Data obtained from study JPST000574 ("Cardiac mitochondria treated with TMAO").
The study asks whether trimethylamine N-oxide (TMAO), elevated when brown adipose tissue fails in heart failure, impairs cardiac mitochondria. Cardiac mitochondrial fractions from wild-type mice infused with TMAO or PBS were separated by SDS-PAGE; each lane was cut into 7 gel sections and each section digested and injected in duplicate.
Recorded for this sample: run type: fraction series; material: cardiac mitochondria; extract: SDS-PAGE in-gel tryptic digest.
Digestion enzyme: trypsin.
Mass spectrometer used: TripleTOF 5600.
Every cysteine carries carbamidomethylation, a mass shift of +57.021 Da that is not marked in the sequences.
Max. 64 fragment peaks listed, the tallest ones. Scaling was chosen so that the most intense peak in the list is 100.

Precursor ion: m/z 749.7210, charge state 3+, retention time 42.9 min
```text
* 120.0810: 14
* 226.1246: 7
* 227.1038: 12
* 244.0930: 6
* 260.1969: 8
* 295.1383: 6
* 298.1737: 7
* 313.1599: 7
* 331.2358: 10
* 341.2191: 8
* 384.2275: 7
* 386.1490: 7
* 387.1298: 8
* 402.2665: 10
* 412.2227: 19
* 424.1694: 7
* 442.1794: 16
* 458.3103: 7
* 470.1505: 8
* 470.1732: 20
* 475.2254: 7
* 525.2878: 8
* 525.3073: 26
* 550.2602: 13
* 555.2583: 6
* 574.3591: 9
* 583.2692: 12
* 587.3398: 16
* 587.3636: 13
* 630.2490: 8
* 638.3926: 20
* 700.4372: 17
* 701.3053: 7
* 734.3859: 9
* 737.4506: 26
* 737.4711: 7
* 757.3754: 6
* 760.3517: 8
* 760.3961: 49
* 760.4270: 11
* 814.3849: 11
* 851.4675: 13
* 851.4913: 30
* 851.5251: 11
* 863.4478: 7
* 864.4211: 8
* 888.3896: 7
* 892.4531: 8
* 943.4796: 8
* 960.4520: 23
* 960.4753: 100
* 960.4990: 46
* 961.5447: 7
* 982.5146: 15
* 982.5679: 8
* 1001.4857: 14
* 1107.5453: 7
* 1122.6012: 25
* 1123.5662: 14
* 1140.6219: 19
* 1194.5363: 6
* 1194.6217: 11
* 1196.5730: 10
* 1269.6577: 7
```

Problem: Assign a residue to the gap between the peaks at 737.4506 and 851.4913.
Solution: Observed difference: 114.0407. Matching residue: asparagine (N). Residue mass: 114.0429.

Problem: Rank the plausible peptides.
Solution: SPQVILVNMASFPECTAAAIK
Chance of being right: 99%

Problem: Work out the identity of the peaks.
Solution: imm(F) (120.0810), internal PE (227.1038), y2 (260.1969), b3-H2O (295.1383), y3 (331.2358), internal QVI (341.2191), y4 (402.2665), b4 (412.2227), b5 (525.3073), y6 (574.3591), b6 (638.3926), y7 (734.3859), b7 (737.4506), b8 (851.4913), y9 (960.4753), y10 (1107.5453), b11-H2O (1122.6012), b11-NH3 (1123.5662), b11 (1140.6219), b12-H2O (1269.6577)

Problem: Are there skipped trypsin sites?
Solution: Missed sites: 0.

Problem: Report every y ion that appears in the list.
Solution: y2, y3, y4, y6, y7, y9 and y10.